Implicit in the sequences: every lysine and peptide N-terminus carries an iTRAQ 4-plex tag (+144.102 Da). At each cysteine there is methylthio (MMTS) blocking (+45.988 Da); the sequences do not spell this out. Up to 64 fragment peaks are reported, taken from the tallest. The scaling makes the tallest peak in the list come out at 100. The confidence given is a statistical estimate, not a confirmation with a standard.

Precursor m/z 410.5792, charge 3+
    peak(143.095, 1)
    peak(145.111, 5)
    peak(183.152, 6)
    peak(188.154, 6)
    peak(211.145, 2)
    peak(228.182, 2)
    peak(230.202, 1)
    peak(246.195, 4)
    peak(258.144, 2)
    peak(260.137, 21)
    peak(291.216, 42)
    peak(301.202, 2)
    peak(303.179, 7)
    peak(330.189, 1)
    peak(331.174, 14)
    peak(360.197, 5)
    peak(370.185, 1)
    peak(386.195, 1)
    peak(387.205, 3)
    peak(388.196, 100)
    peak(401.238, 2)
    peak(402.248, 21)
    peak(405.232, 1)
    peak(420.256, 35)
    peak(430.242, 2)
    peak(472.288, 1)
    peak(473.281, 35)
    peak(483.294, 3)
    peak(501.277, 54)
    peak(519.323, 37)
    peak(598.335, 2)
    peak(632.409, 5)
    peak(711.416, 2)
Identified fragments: y1 = 291.216; y2 = 420.256; y3 = 519.323; y4 = 632.409; b1 = 260.137; b2 = 331.174; b3 = 388.196; b4 = 501.277; b5 = 598.335; b6 = 711.416; y2-H2O = 402.248; b3-H2O = 370.185; a2 = 303.179; a3 = 360.197; a4 = 473.281; internal-IP = 211.145
Match: DAGIPIVEK
Confidence in the match: secure
Chemical formula: C50[13C]6H96N12[15N]2O16 | Calculated mass: 1228.7271 Da | Mass error: -9.2 ppm | Intensity explained: 90% | Bonds covered: 8 of 8 | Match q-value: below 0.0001 | Order not fixed by the main ion series: none

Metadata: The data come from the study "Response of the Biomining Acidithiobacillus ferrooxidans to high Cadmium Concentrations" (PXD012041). Sample: Acidithiobacillus ferrooxidans ATCC 53993. The study asks how the biomining acidophile Acidithiobacillus ferrooxidans ATCC 53993 copes with high cadmium concentrations. Cells grown without cadmium, cells adapted to 100 mM CdSO4 and cells given a 60 min shock in 75 mM CdSO4 were compared by iTRAQ 4-plex quantitative proteomics. The three labelled samples were pooled into one mix, which was injected three times as technical replicates. The sample: strain: ATCC 53993; material: cells; itraq mix: control (114), adapted to 100 mM CdSO4 (115), 60 min shock in 75 mM CdSO4 (116). Digest: trypsin. Data acquired on TripleTOF 5600.